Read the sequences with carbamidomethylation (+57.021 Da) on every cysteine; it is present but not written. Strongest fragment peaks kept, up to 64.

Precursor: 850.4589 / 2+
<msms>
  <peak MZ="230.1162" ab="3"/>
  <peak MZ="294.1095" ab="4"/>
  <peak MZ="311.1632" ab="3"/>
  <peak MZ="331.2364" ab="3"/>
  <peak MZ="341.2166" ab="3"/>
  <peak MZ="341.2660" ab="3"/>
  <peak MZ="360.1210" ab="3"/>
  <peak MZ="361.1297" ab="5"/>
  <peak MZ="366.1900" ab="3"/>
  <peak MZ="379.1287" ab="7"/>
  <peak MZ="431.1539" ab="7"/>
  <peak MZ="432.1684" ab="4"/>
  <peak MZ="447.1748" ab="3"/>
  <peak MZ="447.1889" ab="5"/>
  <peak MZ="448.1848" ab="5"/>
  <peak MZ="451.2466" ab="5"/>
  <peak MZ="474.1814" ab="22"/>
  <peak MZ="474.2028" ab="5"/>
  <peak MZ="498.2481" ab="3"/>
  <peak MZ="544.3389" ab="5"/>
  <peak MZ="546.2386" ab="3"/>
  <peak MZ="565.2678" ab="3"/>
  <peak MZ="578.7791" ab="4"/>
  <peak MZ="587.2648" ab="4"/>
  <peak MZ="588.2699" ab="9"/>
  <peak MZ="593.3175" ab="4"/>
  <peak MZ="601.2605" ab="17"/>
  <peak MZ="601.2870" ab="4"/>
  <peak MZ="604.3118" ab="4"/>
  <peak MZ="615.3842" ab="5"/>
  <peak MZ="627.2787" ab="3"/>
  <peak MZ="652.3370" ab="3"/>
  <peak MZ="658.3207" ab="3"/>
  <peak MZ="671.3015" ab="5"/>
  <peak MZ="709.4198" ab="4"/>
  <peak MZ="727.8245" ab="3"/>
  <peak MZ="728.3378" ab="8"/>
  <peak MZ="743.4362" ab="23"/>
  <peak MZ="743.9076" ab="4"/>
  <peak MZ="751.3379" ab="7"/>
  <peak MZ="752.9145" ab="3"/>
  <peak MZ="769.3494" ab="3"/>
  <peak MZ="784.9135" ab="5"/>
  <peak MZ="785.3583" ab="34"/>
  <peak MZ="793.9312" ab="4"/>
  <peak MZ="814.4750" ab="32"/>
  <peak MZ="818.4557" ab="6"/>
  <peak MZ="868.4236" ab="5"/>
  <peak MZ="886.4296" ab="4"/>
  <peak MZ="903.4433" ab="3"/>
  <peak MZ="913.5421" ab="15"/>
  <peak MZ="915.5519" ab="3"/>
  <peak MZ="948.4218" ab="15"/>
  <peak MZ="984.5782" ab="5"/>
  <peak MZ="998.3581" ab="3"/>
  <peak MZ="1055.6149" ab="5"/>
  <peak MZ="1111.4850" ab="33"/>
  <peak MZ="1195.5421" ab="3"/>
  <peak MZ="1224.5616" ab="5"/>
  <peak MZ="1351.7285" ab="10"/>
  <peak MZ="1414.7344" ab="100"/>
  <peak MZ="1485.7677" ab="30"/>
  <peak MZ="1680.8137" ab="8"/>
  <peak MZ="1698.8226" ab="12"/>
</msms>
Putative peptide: ITAPDM(ox)AAVAGAANVAIK, 0.99
Monoisotopic mass: 1698.8975 Da | Error: +3.4 ppm | Explained intensity: 49% | Backbone bonds with an ion: 11 of 17 | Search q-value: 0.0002 | Observed mass: 1698.903 Da
Fragment annotation: 331.2364 [y3], 360.1210 [int. PDM(ox)], 431.1539 [int. APDM(ox)], 498.2481 [b5], 544.3389 [y5], 593.3175 [y13-NH3^2+], 601.2605 [int. PDM(ox)AAV], 615.3842 [y6], 627.2787 [b6-H2O], 743.4362 [y8], 769.3494 [b8-H2O], 814.4750 [y9], 818.4557 [precursor-CH4SO^2+], 868.4236 [b9-H2O], 886.4296 [b9], 913.5421 [y10], 984.5782 [y11], 1055.6149 [y12], 1414.7344 [y15], 1485.7677 [y16]

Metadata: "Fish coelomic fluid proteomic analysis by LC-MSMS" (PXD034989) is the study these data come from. The proteins underwent trypsin digestion. The instrument used was timsTOF Pro.